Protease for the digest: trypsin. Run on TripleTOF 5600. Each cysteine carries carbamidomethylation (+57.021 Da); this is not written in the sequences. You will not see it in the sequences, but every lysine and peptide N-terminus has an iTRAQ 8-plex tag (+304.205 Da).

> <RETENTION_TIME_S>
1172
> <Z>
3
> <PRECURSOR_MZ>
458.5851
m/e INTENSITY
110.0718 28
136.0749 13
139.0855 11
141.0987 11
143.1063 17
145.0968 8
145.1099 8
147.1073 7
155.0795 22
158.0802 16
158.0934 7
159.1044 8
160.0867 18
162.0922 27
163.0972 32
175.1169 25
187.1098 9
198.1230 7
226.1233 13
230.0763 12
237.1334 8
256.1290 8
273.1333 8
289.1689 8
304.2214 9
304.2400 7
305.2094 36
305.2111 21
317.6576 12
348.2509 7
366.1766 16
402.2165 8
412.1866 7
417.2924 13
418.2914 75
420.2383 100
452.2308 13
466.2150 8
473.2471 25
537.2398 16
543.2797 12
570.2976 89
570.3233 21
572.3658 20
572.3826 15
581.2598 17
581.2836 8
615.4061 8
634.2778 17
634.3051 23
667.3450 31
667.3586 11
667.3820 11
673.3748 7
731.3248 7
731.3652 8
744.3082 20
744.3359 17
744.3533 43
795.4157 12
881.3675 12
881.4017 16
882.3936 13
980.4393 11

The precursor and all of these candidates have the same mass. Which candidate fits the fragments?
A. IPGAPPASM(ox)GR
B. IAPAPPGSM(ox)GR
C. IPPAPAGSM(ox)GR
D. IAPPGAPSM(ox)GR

(A)
Series b and y, matched ions: 8 for A, 3 for B, 3 for C and 5 for D.

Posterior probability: 99%
Assignments: 158.09 = y1-NH3 | 175.12 = y1 | 305.21 = intact tag | 317.66 = y6++ | 366.18 = y7++ | 418.29 = b1 | 466.22 = y4 | 537.24 = y5 | 570.30 = y6-CH4SO | 572.37 = b3 | 634.31 = y6 | 667.35 = y7-CH4SO